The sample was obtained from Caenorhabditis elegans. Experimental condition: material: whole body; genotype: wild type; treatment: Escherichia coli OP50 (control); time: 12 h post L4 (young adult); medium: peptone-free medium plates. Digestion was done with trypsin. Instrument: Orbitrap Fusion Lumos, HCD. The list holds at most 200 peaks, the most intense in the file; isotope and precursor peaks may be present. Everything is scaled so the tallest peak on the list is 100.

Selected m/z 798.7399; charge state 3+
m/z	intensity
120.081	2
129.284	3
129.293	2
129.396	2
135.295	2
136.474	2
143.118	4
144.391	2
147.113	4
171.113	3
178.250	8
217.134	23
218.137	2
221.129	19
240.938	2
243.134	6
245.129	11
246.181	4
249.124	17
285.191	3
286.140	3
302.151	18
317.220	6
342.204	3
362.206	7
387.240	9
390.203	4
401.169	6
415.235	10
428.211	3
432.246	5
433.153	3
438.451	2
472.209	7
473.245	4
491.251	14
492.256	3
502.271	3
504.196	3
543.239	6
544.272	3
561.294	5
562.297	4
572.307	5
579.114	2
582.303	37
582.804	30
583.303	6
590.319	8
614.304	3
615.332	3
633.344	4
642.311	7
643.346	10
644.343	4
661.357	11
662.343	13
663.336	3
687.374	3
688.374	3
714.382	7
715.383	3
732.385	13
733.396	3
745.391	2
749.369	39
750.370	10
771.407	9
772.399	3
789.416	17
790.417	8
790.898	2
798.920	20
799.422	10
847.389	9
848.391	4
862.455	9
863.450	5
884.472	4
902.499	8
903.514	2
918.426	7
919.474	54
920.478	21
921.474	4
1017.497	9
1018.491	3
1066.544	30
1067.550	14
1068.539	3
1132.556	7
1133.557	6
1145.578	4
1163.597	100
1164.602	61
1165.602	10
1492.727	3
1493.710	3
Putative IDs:
1) TFLEVAAGIDDVPFGISTEDAVK 99%
PTMs: none | Elemental formula: C108H168N24O37 | Calculated monoisotopic mass: 2393.2002 Da | Share of listed intensity explained: 79% | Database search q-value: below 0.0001 | Protein match: Protein disulfide-isomerase 2 (pdi-2, Q17770) | Location: 167-189 | Observed mass: 2393.198 Da | Stretches of unproven order: T1-F2, A7-G8
Assigned peaks: 120.08 immonium F, 143.12 internal VA-CO, 147.11 y1, 171.11 internal VA, 217.13 internal PF-CO, 218.14 internal PF-CO iso1, 221.13 a2, 243.13 internal LE, 245.13 internal PF, 246.18 y2, 249.12 b2, 286.14 internal GID, 302.15 internal PFG, 317.22 y3, 342.20 internal LEV, 362.21 b3, 390.20 internal FLE, 401.17 internal GIDD, 415.24 internal PFGI, 432.25 y4, 473.25 b4-H2O, 491.25 b4, 492.26 b4 iso1, 502.27 internal PFGIS, 561.29 y5, 572.31 b5-H2O, 582.30 y11 2+, 582.80 y11 2+ iso1, 583.30 y11 2+ iso2, 590.32 b5, 643.35 b6-H2O, 661.36 b6, 662.34 y6, 714.38 b7-H2O, 715.38 b7-H2O iso1, 749.37 y7, 750.37 y7 iso1, 771.41 b8-H2O, 789.42 b8, 790.42 b8 iso1, 862.46 y8, 902.50 b9, 919.47 y9, 920.48 y9 iso1, 921.47 y9 iso2, 1066.54 y10, 1067.55 y10 iso1, 1132.56 b11, 1133.56 b11 iso1, 1145.58 y11-H2O, 1163.60 y11, 1164.60 y11 iso1, 1165.60 y11 iso2, 1492.73 y14